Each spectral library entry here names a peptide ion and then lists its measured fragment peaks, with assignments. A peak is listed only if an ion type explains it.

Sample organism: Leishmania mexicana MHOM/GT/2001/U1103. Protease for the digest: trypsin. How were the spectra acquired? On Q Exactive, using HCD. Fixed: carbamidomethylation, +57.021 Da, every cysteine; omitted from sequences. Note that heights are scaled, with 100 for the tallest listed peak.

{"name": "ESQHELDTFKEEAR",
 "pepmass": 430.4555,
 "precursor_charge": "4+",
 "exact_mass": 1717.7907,
 "data": [[189.087,8,"a2"],[199.072,12,"b2-18"],[217.082,7,"b2"],[229.119,11,"internal LD"],[246.156,55,"y2"],[249.098,29,"internal HE-18"],[267.109,16,"internal HE"],[276.171,6,"internal FK"],[308.159,7,"y5-17^2"],[316.673,11,"y5^2"],[357.189,8,"y3-18"],[375.199,31,"y3"],[390.207,8,"y6^2"],[464.189,28,"b4-18"],[486.229,14,"y4-18"],[495.220,6,"internal HELD"],[498.240,9,"y8^2"],[504.241,100,"y4"],[593.231,33,"b5-18"],[615.311,9,"y5-17"],[632.336,77,"y5"],[779.405,22,"y6"],[880.448,6,"y7"],[995.485,6,"y8"]]}
Match confidence: 99%

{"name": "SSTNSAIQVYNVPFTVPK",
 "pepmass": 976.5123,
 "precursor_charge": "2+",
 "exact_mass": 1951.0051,
 "data": [[226.154,20,"y2-18"],[244.166,94,"y2"],[258.109,12,"b3-18"],[273.119,15,"internal NSA"],[328.165,60,"internal PFT-18"],[343.234,15,"y3"],[346.176,51,"internal PFT"],[377.182,19,"internal VYN"],[444.282,13,"y4"],[445.245,28,"internal VPFT"],[505.241,15,"internal QVYN"],[530.219,22,"b6-18"],[548.233,13,"b6"],[688.405,100,"y6"],[901.514,13,"y8"],[1064.582,28,"y9"],[1163.641,17,"y10"],[1291.702,14,"y11"]]}
Match confidence: 99%

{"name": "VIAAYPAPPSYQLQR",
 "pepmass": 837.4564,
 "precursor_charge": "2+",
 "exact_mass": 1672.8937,
 "data": [[185.129,6,"internal IA"],[185.165,28,"a2"],[213.160,33,"b2"],[235.107,6,"internal AY"],[242.150,6,"internal QL"],[256.165,15,"internal IAA"],[261.123,7,"internal YP"],[284.196,43,"b3"],[306.145,18,"internal AAY"],[327.239,6,"a4"],[355.235,15,"b4"],[405.215,7,"internal YQL"],[494.766,5,"y8^2"],[794.417,5,"y6"],[891.468,13,"y7"],[971.493,18,"y8-17"],[988.522,36,"y8"],[1059.560,7,"y9"],[1139.593,6,"y10-17"],[1156.610,100,"y10"],[1319.665,8,"y11"],[1320.674,11,"y11 iso1"],[1461.734,5,"y13"]]}
Match confidence: 99%

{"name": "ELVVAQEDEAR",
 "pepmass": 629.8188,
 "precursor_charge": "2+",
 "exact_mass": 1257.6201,
 "data": [[185.165,3,"internal LV-28"],[199.144,6,"internal VV"],[200.103,5,"internal AQ"],[201.087,3,"internal EA"],[213.160,2,"internal LV"],[215.139,84,"a2"],[225.123,14,"b2-18"],[229.129,4,"y2-17"],[243.134,65,"b2"],[245.077,4,"internal ED"],[246.156,23,"y2"],[258.108,2,"internal QE"],[316.115,2,"internal DEA"],[324.191,13,"b3-18"],[329.147,2,"internal AQE"],[342.202,18,"b3"],[375.198,28,"y3"],[444.173,2,"internal AQED"],[490.225,15,"y4"],[601.259,2,"y5-18"],[619.268,18,"y5"],[729.315,7,"y6-18"],[730.299,11,"y6-17"],[747.326,32,"y6"],[801.338,3,"y7-17"],[818.363,100,"y7"],[899.426,2,"y8-18"],[900.401,2,"y8-17"],[917.433,80,"y8"],[1016.498,32,"y9"]]}
Match confidence: 99%